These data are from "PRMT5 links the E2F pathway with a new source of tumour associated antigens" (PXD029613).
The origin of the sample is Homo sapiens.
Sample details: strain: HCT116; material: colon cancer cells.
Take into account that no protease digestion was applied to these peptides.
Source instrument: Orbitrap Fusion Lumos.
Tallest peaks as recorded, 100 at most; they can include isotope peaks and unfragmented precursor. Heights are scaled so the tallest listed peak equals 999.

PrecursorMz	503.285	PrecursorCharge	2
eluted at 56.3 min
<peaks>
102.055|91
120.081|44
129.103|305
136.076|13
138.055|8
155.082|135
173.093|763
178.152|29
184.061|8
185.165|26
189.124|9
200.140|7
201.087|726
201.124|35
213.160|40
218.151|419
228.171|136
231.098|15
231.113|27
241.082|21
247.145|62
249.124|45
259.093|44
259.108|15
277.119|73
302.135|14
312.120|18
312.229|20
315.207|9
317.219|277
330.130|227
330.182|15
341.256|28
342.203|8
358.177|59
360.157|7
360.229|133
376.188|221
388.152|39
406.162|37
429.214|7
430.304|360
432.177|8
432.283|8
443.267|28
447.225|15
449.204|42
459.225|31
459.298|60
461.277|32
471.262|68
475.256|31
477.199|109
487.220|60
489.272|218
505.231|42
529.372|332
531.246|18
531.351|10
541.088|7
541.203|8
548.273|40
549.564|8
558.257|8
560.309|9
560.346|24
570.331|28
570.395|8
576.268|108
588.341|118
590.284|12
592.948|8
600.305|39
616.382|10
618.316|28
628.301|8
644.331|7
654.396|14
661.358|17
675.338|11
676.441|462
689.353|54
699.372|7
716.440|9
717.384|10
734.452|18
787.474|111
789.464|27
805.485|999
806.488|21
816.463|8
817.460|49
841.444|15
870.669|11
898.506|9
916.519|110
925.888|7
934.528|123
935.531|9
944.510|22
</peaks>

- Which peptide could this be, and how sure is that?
  AEEFVIVKA (confidence 99%)

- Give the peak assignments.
  102.055 imm(E) | 120.081 imm(F) | 173.093 a2 | 185.165 int. VI-CO | 200.140 y2-H2O | 201.087 b2 | 201.124 y2-NH3 | 213.160 int. VI | 218.151 y2 | 228.171 int. VK | 231.098 int. EE-CO | 241.082 int. EE-H2O | 247.145 int. FV | 249.124 int. EF-CO | 259.093 int. EE | 259.108 int. EF-H2O | 277.119 int. EF | 302.135 a3 | 312.120 b3-H2O | 312.229 int. VIV | 317.219 y3 | 330.130 b3 | 341.256 int. IVK | 358.177 int. EFV-H2O | 360.229 int. FVI | 376.188 int. EFV | 388.152 int. EEF-H2O | 406.162 int. EEF | 430.304 y4 | 449.204 a4 | 459.298 int. FVIV | 477.199 b4 | 489.272 int. EFVI | 505.231 int. EEFV | 529.372 y5 | 548.273 a5 | 558.257 b5-H2O | 576.268 b5 | 661.358 a6 | 676.441 y6 | 689.353 b6 | 787.474 y7-H2O | 805.485 y7 | 806.488 y7 13C | 898.506 b8-H2O | 916.519 b8 | 934.528 y8 | 935.531 y8 13C

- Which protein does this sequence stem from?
  Phosphoinositide 3-kinase regulatory subunit 4 (PIK3R4, Q99570), residues 627 to 635.

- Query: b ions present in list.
  b2, b3, b4, b5, b6 and b8.

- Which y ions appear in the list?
  y2, y3, y4, y5, y6, y7 and y8.

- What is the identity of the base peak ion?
  You are looking at y7 at m/z 805.485, which corresponds to the last 7 residues (EFVIVKA), charge 1+.